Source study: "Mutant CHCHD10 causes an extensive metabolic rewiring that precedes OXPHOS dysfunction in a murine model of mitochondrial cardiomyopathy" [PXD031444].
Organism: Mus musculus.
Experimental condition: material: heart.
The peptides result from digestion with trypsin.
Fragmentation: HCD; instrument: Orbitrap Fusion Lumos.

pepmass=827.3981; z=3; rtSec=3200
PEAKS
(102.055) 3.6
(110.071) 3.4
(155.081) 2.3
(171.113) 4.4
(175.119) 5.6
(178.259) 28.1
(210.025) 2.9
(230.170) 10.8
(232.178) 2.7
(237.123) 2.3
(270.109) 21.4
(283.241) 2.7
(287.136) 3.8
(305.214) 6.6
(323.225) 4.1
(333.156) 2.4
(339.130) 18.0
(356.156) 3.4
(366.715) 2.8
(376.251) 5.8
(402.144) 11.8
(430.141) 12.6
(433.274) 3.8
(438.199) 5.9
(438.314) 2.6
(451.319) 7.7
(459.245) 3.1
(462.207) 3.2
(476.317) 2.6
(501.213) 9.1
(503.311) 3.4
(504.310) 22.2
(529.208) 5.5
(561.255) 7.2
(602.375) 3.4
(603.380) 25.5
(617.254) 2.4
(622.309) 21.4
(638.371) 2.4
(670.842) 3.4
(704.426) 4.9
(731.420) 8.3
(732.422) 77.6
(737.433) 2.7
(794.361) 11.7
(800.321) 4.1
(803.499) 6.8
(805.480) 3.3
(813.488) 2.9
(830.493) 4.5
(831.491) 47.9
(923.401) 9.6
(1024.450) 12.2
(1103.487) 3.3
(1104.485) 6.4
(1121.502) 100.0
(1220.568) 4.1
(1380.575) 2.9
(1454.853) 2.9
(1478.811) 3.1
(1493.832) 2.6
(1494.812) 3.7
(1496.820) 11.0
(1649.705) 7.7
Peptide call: (tmtpro)-AGAVEVPGDC(cam)VPTEGDYHFR (confident, 99%)
Chemical formula: C102[13C]7H163N27[15N]2O35S; Precursor error: -1.5 ppm; Share of listed intensity explained: 71%; Cleavages seen: 14 of 19; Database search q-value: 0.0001; From protein: Obscurin-like protein 1 (Obsl1, D3YYU8); Residues: 572-591; Neutral mass: 2479.172 Da; Order not shown by the fragments: P7-C10, G15-D16, H18-F19
Assigned peaks:
ion	m/z
y9	1121.502
b5	732.422
b6	831.491
b4	603.380
b3	504.310
y4	622.309
internal PGD	270.109
internal PGDC(cam)	430.141
y8	1024.450
y6	794.361
y7	923.401
y14	1649.705
y9^2	561.255
a6	803.499
cleaved tag	305.214
y9-NH3	1104.485
b1	376.251
y1	175.119
internal PGDC(cam)V	529.208
a5	704.426
internal AV	171.113
y10	1220.568
b2	433.274
E immonium	102.055
H immonium	110.071
y9-H2O	1103.487
y7^2	462.207
y3	459.245
b6-H2O	813.488
a3	476.317
internal PG	155.081